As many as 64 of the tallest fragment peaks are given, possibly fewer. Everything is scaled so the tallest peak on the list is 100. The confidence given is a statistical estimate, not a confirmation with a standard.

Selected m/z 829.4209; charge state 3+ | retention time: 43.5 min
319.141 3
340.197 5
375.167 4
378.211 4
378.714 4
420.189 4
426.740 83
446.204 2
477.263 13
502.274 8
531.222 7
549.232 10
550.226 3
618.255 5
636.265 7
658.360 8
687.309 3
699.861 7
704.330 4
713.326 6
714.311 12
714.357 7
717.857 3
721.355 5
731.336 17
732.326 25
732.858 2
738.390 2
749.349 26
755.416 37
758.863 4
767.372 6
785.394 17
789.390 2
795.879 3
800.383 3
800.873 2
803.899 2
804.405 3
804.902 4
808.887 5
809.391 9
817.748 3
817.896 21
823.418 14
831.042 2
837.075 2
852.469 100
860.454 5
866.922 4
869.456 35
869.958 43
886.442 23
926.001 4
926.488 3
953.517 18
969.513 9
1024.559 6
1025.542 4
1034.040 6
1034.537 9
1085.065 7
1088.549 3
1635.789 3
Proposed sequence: FGNTESLPNKPNYATPPGVAAANR (prob. 0.99)
Mass error: +2.4 ppm; Cleavages seen: 12 of 23; Precursor neutral mass: 2485.241 Da; Order not fixed by the main ion series: F1-N3, P8-K10, P11-Y13, G18-V19, A20-R24
Explained peaks:
319.141 3 b3
340.197 5 int PNK
375.167 4 int PNY
378.211 4 y8++
378.714 4 unknown
420.189 4 b4
426.740 83 y9++
446.204 2 int PNYA
477.263 13 y10++
502.274 8 y5
531.222 7 b5-H2O
549.232 10 b5
550.226 3 unknown
618.255 5 b6-H2O
636.265 7 b6
658.360 8 y7
687.309 3 unknown
699.861 7 y14++
704.330 4 unknown
713.326 6 unknown
714.311 12 unknown
714.357 7 int PNKPNY
717.857 3 unknown
721.355 5 a7
731.336 17 b7-H2O
732.326 25 b7-NH3
732.858 2 unknown
738.390 2 y8-NH3
749.349 26 b7
755.416 37 y8
758.863 4 b14-NH3++
767.372 6 b14++
785.394 17 unknown
789.390 2 unknown
795.879 3 unknown
800.383 3 unknown
800.873 2 unknown
803.899 2 unknown
804.405 3 unknown
804.902 4 unknown
808.887 5 b15-H2O++
809.391 9 b15-NH3++
817.748 3 unknown
817.896 21 b15++
823.418 14 p-H2O+++
831.042 2 unknown
837.075 2 unknown
852.469 100 y9
860.454 5 y17-H2O++
866.922 4 unknown
869.456 35 y17++
869.958 43 y17++ M+1
886.442 23 unknown
926.001 4 y18++
926.488 3 unknown
953.517 18 y10
969.513 9 y19++
1024.559 6 y11
1025.542 4 unknown
1034.040 6 y20++
1034.537 9 y20++ M+1
1085.065 7 unknown
1088.549 3 b10
1635.789 3 unknown

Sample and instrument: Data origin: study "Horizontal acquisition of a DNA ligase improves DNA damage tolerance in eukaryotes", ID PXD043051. Sample organism: Adineta vaga. The sample: material: whole animal soluble protein extract. The peptides come from proteins digested with trypsin. Instrument = timsTOF Pro.